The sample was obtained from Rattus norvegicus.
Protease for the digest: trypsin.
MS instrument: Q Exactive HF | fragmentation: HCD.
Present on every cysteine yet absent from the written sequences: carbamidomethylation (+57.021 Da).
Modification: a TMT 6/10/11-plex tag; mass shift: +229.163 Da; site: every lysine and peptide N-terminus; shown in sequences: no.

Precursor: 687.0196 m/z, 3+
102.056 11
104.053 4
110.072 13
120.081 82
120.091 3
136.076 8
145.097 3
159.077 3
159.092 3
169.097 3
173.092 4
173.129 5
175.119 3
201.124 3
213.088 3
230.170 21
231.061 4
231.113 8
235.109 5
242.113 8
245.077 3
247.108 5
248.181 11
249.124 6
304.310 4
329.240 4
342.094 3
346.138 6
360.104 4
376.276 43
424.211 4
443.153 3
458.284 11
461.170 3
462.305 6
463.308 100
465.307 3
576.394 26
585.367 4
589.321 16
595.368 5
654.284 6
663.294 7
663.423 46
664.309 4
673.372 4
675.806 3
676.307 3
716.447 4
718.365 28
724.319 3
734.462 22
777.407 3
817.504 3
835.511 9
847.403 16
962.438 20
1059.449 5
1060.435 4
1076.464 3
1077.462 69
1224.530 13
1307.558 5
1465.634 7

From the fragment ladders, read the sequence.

Given a precursor m/z of 687.0196 and a charge of 3+, the neutral mass equals 2058.037 Da.

We read the y series from the C-terminus, starting from water plus a proton (19.018):
y1 376.276: +357.258 = K(+229.16)
y2 463.308: +87.032 = S
y3 576.394: +113.086 = L/I
y4 663.423: +87.029 = S
y5 734.462: +71.039 = A
y6 835.511: +101.049 = T
Whole peptide (MH+) minus the last y ion: 1223.53 = a gap that this step does not resolve

b-ion series, N-terminus onward, starting at 1.007 (a proton):
b1 329.240: +328.233 = V with the terminal +229.16
b2 458.284: +129.044 = E
b3 589.321: +131.037 = M
b4 718.365: +129.044 = E
b5 847.403: +129.038 = E
b6 962.438: +115.035 = D
b7 1077.462: +115.024 = D
b8 1224.530: +147.068 = F

Spectrum assigned to VEMEEDDFTASLSK (calc. 2058.023 Da). Note that the steps do not separate L from I.

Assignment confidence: confident, 99%
Annotated peaks: imm E (102.056) | imm M (104.053) | imm F (120.081) | TA-CO internal (145.097) | AS internal (159.077) | TA internal (173.092) | SL-CO internal (173.129) | SL internal (201.124) | whole tag (230.170) | DD internal (231.061) | FT-H2O internal (231.113) | ED internal (245.077) | FT internal (249.124) | b1 (329.240) | EDD-H2O internal (342.094) | EDD internal (360.104) | y1 (376.276) | b2 (458.284) | y2 (463.308) | y3 (576.394) | b3 (589.321) | y4 (663.423) | y5-H2O (716.447) | b4 (718.365) | y5 (734.462) | y6-H2O (817.504) | y6 (835.511) | b5 (847.403) | b6 (962.438) | b7-H2O (1059.449) | b7 (1077.462) | b8 (1224.530) | b9-H2O (1307.558) | b11-H2O (1465.634)